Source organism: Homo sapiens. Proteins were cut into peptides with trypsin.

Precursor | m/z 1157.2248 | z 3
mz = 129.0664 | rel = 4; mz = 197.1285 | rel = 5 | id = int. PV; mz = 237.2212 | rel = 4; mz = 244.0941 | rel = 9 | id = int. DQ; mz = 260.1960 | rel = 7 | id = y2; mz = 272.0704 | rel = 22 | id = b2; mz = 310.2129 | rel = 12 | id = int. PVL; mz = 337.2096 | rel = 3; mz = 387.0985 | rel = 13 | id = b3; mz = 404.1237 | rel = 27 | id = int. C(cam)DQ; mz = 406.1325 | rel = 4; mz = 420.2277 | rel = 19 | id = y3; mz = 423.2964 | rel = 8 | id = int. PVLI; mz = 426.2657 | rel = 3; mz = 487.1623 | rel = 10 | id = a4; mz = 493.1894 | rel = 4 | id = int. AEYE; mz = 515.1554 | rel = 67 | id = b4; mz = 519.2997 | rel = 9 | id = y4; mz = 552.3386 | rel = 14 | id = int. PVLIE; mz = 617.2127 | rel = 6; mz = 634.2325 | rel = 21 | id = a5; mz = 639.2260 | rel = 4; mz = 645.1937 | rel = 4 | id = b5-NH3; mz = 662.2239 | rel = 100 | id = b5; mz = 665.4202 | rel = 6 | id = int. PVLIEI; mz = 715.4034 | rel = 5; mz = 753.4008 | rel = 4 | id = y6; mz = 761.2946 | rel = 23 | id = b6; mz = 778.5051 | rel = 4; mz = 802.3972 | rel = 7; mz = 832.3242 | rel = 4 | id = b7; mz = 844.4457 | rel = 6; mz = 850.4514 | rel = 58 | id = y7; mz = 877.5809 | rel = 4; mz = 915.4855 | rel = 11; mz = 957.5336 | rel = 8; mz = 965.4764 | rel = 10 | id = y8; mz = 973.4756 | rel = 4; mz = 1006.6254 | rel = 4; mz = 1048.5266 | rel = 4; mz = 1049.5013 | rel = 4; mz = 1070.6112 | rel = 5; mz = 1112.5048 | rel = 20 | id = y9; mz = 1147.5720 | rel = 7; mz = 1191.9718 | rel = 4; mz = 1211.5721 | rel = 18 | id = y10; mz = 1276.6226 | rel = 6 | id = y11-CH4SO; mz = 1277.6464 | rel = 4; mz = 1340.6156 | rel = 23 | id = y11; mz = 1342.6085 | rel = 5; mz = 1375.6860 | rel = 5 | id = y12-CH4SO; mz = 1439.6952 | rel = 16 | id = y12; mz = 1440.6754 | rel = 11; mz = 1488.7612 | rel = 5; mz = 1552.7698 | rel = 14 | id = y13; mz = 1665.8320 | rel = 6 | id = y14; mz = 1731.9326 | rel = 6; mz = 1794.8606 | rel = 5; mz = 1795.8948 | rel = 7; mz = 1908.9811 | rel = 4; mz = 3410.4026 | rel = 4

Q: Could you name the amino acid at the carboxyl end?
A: K = lysine.

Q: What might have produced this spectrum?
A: (pyro)-QC(cam)DQFVAEYEPVLIEILVEVM(ox)DPSFVC(cam)LK
Probability correct: 99%
Close rivals: nothing close